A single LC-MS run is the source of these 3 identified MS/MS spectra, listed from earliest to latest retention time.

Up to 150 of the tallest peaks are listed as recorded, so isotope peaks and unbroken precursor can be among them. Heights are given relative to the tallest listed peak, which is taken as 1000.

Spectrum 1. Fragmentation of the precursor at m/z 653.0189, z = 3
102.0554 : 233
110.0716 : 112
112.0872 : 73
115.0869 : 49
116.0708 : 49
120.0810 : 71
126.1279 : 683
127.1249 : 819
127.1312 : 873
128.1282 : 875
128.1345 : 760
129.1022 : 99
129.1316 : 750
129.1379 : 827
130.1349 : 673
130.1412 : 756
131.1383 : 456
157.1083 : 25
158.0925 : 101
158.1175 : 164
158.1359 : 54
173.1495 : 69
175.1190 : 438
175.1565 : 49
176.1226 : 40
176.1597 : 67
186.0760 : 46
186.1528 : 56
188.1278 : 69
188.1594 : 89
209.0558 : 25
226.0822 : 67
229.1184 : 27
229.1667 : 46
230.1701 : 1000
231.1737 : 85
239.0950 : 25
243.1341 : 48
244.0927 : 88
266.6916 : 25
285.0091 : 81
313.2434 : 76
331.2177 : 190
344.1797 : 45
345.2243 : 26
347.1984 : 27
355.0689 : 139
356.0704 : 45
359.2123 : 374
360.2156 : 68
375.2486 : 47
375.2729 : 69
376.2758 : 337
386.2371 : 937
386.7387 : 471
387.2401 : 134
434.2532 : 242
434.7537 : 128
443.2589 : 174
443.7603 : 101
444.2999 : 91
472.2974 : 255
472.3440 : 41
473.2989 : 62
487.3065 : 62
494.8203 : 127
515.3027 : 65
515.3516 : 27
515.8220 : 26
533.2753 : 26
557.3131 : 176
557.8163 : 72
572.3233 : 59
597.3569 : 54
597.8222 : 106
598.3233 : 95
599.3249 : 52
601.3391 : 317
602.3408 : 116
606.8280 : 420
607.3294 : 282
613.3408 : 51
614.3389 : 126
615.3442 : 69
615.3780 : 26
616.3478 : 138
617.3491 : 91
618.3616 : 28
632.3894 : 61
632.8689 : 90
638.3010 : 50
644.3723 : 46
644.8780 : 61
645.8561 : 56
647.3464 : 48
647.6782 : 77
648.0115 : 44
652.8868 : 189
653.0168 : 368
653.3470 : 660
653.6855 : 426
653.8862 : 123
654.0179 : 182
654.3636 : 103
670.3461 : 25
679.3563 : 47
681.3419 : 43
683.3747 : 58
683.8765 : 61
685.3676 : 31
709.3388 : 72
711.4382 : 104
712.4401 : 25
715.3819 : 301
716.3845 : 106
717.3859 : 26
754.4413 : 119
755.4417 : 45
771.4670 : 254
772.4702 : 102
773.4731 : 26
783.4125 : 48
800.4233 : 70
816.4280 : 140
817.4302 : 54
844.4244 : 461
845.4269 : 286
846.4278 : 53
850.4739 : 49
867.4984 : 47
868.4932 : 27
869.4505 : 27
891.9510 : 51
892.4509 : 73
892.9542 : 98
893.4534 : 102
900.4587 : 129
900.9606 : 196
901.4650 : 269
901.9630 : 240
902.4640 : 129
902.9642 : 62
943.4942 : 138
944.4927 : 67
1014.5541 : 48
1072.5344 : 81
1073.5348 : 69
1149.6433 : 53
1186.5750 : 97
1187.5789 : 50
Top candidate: [+229.1629]-ELENEVENE[-18.0106]QK[+229.1629]R [90%]
Backbone bonds with an ion: 10 of 11
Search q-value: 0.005
Observed mass: 1956.035 Da
Peak labels:
- intact tag, 230.17
- y4^2, 386.24
- reporter, 128.13
- reporter, 127.13
- reporter, 129.14
- reporter, 127.12
- reporter, 128.13
- reporter, 130.14
- reporter, 129.13
- reporter, 126.13
- reporter, 130.13
- parent^3 13C, 653.35
- y4^2 13C, 386.74
- b5, 844.42
- reporter, 131.14
- y1, 175.12
- parent^3 13C2, 653.69
- b1, 359.21
- parent^3, 653.02
- b3, 601.34
- b4, 715.38
- b5 13C, 845.43
- b2, 472.30
- y4, 771.47
- y5-18^2, 434.25
- E immonium, 102.06
- a1, 331.22
- parent^3 13C3, 654.02
- y7^2, 557.31
- y5^2, 443.26
- a5, 816.43
- b6, 943.49
- y4^2 13C2, 387.24
- y5-18^2 13C, 434.75
- y4-17, 754.44
- b3 13C, 602.34
- b4 13C, 716.38
- y4 13C, 772.47
- y5^2 13C, 443.76
- y1-17, 158.09
- b8, 1186.58
- a2, 444.30
- int(EN), 244.09
- intact tag 13C, 231.17
- b7, 1072.53
- parent-17^3 13C, 647.68
- R-17 immonium, 112.09
- y7^2 13C, 557.82
- b7 13C, 1073.53
- b1 13C, 360.22
- b6 13C, 944.49
- int(NE[-18.0106]), 226.08
- b2 13C, 473.30
- a5 13C, 817.43
- int(E[-18.0106]QK[+229.1629]), 597.36
- b5 13C2, 846.43
- b8 13C, 1187.58
- parent-17^3, 647.35
- y6, 1014.55
- int(LE), 243.13
- y5-18, 867.50
- y4-17 13C, 755.44
- parent-17^3 13C2, 648.01
- y1 13C, 176.12
- int(EV), 229.12
- y2-17, 515.35
- y4 13C2, 773.47
- b4 13C2, 717.39
- y9-17^2, 670.35
- y1-18, 157.11
- y2^2, 266.69

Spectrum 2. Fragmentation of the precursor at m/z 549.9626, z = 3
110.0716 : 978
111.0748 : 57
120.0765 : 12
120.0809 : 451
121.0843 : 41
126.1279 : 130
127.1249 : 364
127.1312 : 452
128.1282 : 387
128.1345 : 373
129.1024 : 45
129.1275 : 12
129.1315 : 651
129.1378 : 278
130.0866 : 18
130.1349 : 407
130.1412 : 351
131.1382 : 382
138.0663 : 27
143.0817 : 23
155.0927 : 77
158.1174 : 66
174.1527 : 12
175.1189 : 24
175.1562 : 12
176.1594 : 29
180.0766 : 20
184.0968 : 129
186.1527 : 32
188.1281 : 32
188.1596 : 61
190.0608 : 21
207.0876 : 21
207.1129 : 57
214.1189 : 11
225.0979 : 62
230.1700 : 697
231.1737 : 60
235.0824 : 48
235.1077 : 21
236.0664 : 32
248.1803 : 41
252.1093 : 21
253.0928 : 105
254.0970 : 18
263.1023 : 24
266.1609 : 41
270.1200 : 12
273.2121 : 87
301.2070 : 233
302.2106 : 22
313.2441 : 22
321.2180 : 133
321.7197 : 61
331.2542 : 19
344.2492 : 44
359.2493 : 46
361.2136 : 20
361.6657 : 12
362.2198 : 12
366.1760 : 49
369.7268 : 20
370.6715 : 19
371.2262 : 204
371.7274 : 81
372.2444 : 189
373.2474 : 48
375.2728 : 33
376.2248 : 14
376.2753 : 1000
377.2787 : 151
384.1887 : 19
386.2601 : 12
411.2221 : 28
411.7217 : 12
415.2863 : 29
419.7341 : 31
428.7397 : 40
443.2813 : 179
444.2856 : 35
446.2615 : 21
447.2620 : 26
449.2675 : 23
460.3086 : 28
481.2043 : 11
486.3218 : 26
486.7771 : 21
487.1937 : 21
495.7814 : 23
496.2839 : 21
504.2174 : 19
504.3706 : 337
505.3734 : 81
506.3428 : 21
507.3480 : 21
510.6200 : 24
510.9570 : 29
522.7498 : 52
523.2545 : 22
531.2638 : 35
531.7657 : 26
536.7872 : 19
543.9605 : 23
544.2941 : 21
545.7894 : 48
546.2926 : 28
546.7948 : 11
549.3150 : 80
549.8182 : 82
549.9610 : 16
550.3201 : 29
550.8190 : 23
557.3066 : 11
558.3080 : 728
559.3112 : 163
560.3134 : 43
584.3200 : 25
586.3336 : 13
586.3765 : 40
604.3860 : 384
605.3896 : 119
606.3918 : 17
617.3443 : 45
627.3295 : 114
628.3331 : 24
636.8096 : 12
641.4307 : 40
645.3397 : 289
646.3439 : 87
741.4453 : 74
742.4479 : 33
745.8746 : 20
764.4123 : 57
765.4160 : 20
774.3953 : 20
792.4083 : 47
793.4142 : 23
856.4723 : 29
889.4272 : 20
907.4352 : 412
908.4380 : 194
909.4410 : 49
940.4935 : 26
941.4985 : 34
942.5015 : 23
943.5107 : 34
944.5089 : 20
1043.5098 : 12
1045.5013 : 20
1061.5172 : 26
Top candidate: [+229.1629]-AAADSFDHK[+100.0160]K[+229.1629] [90%]
Backbone bonds with an ion: 9 of 9
Protein match: Parvalbumin alpha (Pvalb, P32848)
Observed mass: 1646.866 Da
Peak labels:
- y1, 376.28
- H immonium, 110.07
- b4, 558.31
- intact tag, 230.17
- reporter, 129.13
- reporter, 127.13
- F immonium, 120.08
- b7, 907.44
- reporter, 130.13
- reporter, 128.13
- y2, 604.39
- reporter, 131.14
- reporter, 128.13
- reporter, 127.12
- reporter, 130.14
- b5, 645.34
- reporter, 129.14
- b1, 301.21
- y3^2, 371.23
- b7 13C, 908.44
- b2, 372.24
- b3, 443.28
- b4 13C, 559.31
- y1 13C, 377.28
- reporter, 126.13
- y2 13C, 605.39
- b5-18, 627.33
- int(DH), 253.09
- b5 13C, 646.34
- a1, 273.21
- y3^2 13C, 371.73
- y3, 741.45
- int(DH-28), 225.10
- intact tag 13C, 231.17
- H immonium 13C, 111.07
- int(SF-28), 207.11
- a6, 764.41
- b8^2, 522.75
- int(HK[+100.0160]), 366.18
- b7 13C2, 909.44
- y6^2, 545.79
- b2 13C, 373.25
- b6, 792.41
- y1-17, 359.25
- a5, 617.34
- a2, 344.25
- b4 13C2, 560.31
- F immonium 13C, 121.08
- y2-18, 586.38
- y4^2, 428.74
- b3 13C, 444.29
- y3 13C, 742.45
- y4-18^2, 419.73
- y4, 856.47
- a3, 415.29
- y6^2 13C, 546.29
- int(FD), 263.10
- b5-18 13C, 628.33
- b6 13C, 793.41
- int(AA), 143.08
- parent-18^3, 543.96
- b1 13C, 302.21
- b8^2 13C, 523.25
- parent-18^3 13C, 544.29
- int(SF), 235.11
- int(SFDH), 487.19
- a6 13C, 765.42
- b6-18, 774.40
- b7-18, 889.43
- y6-18^2, 536.79
- int(DH) 13C, 254.10
- y2 13C2, 606.39
- parent^3, 549.96
- reporter, 129.13
- b9^2, 636.81
- y6^2 13C2, 546.79
- int(DHK[+100.0160]), 481.20

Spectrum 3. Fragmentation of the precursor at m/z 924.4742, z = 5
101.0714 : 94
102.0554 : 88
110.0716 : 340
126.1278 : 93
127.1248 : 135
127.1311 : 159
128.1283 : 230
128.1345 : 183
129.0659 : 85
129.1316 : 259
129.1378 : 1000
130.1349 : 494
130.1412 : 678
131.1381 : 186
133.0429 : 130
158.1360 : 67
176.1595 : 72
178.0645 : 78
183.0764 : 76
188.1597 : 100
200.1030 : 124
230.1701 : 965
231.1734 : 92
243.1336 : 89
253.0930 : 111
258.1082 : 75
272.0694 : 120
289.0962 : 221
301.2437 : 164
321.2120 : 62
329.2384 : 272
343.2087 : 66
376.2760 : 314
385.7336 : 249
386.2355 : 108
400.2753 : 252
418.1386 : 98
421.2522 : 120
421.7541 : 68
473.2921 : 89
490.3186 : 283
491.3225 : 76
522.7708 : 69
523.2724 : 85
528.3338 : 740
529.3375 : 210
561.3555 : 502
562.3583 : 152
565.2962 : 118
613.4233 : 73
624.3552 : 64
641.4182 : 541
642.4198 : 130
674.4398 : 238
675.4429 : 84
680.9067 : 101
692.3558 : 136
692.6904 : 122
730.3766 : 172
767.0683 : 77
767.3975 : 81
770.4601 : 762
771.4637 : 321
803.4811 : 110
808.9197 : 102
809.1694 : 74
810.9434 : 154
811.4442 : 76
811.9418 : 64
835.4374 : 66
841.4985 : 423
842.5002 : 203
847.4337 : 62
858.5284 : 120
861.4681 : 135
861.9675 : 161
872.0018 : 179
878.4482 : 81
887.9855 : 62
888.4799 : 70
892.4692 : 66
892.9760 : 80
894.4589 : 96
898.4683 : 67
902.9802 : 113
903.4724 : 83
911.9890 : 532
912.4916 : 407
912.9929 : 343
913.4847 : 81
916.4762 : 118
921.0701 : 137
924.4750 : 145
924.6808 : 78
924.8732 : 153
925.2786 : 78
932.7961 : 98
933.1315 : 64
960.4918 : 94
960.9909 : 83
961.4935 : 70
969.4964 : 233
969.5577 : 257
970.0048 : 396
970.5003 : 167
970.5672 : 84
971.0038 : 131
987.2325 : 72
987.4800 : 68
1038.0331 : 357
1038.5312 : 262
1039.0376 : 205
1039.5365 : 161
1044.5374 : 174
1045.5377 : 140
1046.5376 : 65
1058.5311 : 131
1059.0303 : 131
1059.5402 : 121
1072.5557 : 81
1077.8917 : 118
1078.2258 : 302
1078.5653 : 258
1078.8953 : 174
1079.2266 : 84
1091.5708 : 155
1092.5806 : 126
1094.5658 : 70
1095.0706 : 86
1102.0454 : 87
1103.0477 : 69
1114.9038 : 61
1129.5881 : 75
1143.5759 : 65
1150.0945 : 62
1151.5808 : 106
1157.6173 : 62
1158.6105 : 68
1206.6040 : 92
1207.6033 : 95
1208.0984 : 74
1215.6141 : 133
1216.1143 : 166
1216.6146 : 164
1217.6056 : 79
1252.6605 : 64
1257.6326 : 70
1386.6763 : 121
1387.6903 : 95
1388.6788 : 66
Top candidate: [+229.1629]-VAQLEAQC[+57.0215]QEPC[+57.0215]K[+229.1629]DSVQIHDTTGK[+229.1629]DC[+57.0215]QEIANK[+229.1629] via the M+1 peak [85%]
Backbone bonds with an ion: 25 of 31
Protein match: Fibrinogen gamma chain (Fgg, Q8VCM7)
Observed mass: 4617.335 Da (M+1 peak)
Peak labels:
- reporter, 129.14
- intact tag, 230.17
- b5, 770.46
- b3, 528.33
- reporter, 130.14
- b4, 641.42
- y12^2, 911.99
- y3, 561.36
- reporter, 130.13
- b6, 841.50
- y12^2 13C, 912.49
- y13^2 13C, 970.00
- y14^2, 1038.03
- y12^2 13C2, 912.99
- H immonium, 110.07
- b5 13C, 771.46
- y1, 376.28
- y22^3 13C, 1078.23
- y2, 490.32
- b1, 329.24
- y14^2 13C, 1038.53
- reporter, 129.13
- y22^3 13C2, 1078.57
- b7, 969.56
- b2, 400.28
- y4, 674.44
- y13^2, 969.50
- reporter, 128.13
- int(QC[+57.0215]), 289.10
- b3 13C, 529.34
- y14^2 13C2, 1039.04
- b6 13C, 842.50
- reporter, 131.14
- reporter, 128.13
- y22^3 13C3, 1078.90
- int(PC[+57.0215]K[+229.1629]D), 730.38
- y13^2 13C2, 970.50
- b17^2 13C, 1216.11
- a1, 301.24
- b17^2 13C2, 1216.61
- y11^2 13C, 861.97
- y14^2 13C3, 1039.54
- reporter, 127.13
- y7, 1091.57
- y10^2, 810.94
- y3 13C, 562.36
- y14^3, 692.36
- y11^2, 861.47
- reporter, 127.12
- b17^2, 1215.61
- y13^2 13C3, 971.00
- b14^2, 1058.53
- b14^2 13C, 1059.03
- C(cam) immonium, 133.04
- b4 13C, 642.42
- y7 13C, 1092.58
- int(AQ), 200.10
- y14^3 13C, 692.69
- b14^2 13C2, 1059.54
- b10, 1386.68
- int(PC[+57.0215]K[+229.1629]DSV), 916.48
- y22^3, 1077.89
- y12-18^2, 902.98
- int(HD), 253.09
- y5, 803.48
- b16^2, 1151.58
- int(C[+57.0215]QE), 418.14
- y8 13C, 1207.60
- b10 13C, 1387.69
- Q immonium, 101.07
- y13-18^2, 960.49
- reporter, 126.13
- intact tag 13C, 231.17
- y8, 1206.60
- y2-17, 473.29
- int(LE), 243.13
- E immonium, 102.06
- b15^2, 1102.05
- y15^2 13C, 1095.07
- y4 13C, 675.44
- b7 13C, 970.57
- y13-18^2 13C, 960.99
- y2 13C, 491.32
- y10^2 13C, 811.44
- b8, 1129.59
- int(QE), 258.11
- a4, 613.42
- y13-18^2 13C2, 961.49
- y15^2, 1094.57
- y16^2, 1158.61
- y10^2 13C2, 811.94
- y16-17^2, 1150.09

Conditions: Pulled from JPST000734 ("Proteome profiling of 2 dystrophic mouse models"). Organism(s): Mus musculus. Experimental condition: strain: C57BL/6 background; material: tibialis anterior muscle; health: mixed: healthy and Duchenne muscular dystrophy models; multiplexed genotypes: wild type, mdx, mdx52 (3 mice each); fraction: IEF fraction 52. enzyme=trypsin. Spectra from Q Exactive, fragmentation method HCD.